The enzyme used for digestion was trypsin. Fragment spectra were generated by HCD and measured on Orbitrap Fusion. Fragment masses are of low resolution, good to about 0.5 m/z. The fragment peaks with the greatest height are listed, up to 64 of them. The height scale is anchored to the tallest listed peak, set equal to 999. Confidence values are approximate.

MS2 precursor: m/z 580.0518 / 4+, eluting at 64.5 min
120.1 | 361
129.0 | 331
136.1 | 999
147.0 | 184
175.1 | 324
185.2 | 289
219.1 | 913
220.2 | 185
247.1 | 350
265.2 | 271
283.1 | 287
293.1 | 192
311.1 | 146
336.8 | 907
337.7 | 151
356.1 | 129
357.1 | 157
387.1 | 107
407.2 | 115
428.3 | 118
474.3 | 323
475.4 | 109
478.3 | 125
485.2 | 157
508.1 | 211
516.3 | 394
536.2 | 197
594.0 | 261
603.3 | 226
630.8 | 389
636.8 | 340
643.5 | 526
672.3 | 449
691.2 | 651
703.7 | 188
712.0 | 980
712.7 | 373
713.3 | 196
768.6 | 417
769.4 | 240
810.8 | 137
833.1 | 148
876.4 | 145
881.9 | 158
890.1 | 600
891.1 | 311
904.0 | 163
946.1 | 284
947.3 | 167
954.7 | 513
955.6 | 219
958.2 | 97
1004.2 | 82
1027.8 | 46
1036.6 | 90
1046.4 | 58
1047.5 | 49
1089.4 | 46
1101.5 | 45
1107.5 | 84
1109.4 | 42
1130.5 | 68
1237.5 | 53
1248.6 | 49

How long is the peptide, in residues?
Residue count: 18.

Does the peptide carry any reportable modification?
No.

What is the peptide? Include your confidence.
VFYENEIHALWKDFPPRR - 99%

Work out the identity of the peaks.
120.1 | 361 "immonium F"
129.0 | 331 "unknown"
136.1 | 999 "immonium Y"
147.0 | 184 "unknown"
175.1 | 324 "y1"
185.2 | 289 "unknown"
219.1 | 913 "a2"
220.2 | 185 "unknown"
247.1 | 350 "b2"
265.2 | 271 "unknown"
283.1 | 287 "unknown"
293.1 | 192 "unknown"
311.1 | 146 "unknown"
336.8 | 907 "y5^2"
337.7 | 151 "unknown"
356.1 | 129 "unknown"
357.1 | 157 "unknown"
387.1 | 107 "unknown"
407.2 | 115 "unknown"
428.3 | 118 "y3"
474.3 | 323 "unknown"
475.4 | 109 "unknown"
478.3 | 125 "unknown"
485.2 | 157 "unknown"
508.1 | 211 "unknown"
516.3 | 394 "unknown"
536.2 | 197 "unknown"
594.0 | 261 "unknown"
603.3 | 226 "unknown"
630.8 | 389 "unknown"
636.8 | 340 "y15^3"
643.5 | 526 "y10^2"
672.3 | 449 "y5"
691.2 | 651 "y16^3"
703.7 | 188 "unknown"
712.0 | 980 "y11^2"
712.7 | 373 "unknown"
713.3 | 196 "unknown"
768.6 | 417 "y12^2"
769.4 | 240 "unknown"
810.8 | 137 "unknown"
833.1 | 148 "y13^2"
876.4 | 145 "unknown"
881.9 | 158 "unknown"
890.1 | 600 "y14^2"
891.1 | 311 "unknown"
904.0 | 163 "unknown"
946.1 | 284 "unknown"
947.3 | 167 "unknown"
954.7 | 513 "y15^2"
955.6 | 219 "unknown"
958.2 | 97 "unknown"
1004.2 | 82 "unknown"
1027.8 | 46 "y16-NH3^2"
1036.6 | 90 "unknown"
1046.4 | 58 "unknown"
1047.5 | 49 "unknown"
1089.4 | 46 "unknown"
1101.5 | 45 "y8"
1107.5 | 84 "unknown"
1109.4 | 42 "y17^2"
1130.5 | 68 "unknown"
1237.5 | 53 "unknown"
1248.6 | 49 "unknown"

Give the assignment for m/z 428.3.
The peak at m/z 428.3 is y3: the last 3 residues (PRR), charge 1+.